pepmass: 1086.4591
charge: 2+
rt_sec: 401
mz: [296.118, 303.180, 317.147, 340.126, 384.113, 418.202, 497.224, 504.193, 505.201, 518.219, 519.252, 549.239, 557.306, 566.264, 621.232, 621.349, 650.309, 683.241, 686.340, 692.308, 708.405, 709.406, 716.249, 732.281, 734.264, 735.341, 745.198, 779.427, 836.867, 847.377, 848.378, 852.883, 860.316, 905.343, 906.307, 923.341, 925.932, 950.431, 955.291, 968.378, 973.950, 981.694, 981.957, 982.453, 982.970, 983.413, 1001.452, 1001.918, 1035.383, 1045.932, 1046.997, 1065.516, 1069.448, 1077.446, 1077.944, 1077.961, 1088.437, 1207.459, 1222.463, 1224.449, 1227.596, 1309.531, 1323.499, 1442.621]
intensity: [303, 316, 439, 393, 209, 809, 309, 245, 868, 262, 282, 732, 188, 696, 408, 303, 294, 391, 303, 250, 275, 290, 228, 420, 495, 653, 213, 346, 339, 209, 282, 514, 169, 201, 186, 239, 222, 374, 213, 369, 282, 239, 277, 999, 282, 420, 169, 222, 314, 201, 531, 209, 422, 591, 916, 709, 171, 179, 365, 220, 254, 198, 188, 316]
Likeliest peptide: DNFQDNGNW[Dioxidation]VSQSVMDQR [high]
PTMs: dioxidation on W9 | Theoretical neutral mass: 2170.8974 Da | Error: +2.9 ppm | Matched intensity: 29% | Cleavages seen: 9 of 17 | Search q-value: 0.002 | Species: Acetivibrio thermocellus | Residues the ladder does not order: D1-Q4, D5-N6, G7-N8, W9-V10, S13-V14, Q17-R18
Fragment assignments:
| m/z | ion |
|---|---|
| 303.180 | y2+ |
| 418.202 | y3+ |
| 549.239 | y4+ |
| 735.341 | y6+ |
| 950.431 | y8+ |
| 505.201 | b4+ |
| 734.264 | b6+ |
| 905.343 | b8+ |
| 1222.463 | b10+ |
| 1309.531 | b11+ |
| 716.249 | b6-H2O+ |
| 1077.446 | precursor-H2O++ |
| 1077.944 | precursor-NH3++ |

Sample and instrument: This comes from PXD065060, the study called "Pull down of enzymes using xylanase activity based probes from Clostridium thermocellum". Sample source (organism): Acetivibrio thermocellus DSM 2360. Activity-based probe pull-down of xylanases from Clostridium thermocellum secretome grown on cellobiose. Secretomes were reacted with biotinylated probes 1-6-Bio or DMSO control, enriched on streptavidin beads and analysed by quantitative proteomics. Sample conditions: strain: DSM 2360; material: secretome; medium: MTC medium with cellobiose. The digesting enzyme was trypsin. Instrument: timsTOF HT.